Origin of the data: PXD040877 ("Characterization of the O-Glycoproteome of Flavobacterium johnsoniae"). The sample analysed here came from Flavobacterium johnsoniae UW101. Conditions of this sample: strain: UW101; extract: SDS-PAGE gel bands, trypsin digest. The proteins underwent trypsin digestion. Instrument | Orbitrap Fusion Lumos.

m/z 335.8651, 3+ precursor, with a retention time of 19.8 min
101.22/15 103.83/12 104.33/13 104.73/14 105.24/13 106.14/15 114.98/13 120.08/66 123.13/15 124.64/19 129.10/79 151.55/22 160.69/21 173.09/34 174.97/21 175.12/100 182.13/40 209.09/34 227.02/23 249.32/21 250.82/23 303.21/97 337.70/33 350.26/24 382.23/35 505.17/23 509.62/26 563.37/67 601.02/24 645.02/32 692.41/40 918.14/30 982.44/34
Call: NKAEFIKR
Posterior probability: 98%
Modifications: none | Chemical formula: C45H76N14O12 | Intensity explained: 41% | Cleavages seen: 5 of 7 | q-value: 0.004 | From protein: Uncharacterized protein (Fjoh_0998, A5FL81) | Location: 64-71 | Organism: Flavobacterium johnsoniae | Measured neutral mass: 1004.573 Da
Fragment assignments:
| m/z | ion |
|---|---|
| 120.08 | immonium F |
| 175.12 | y1+ |
| 303.21 | y2+ |
| 337.70 | y5-H2O++ |
| 382.23 | y6++ |
| 563.37 | y4+ |
| 692.41 | y5+ |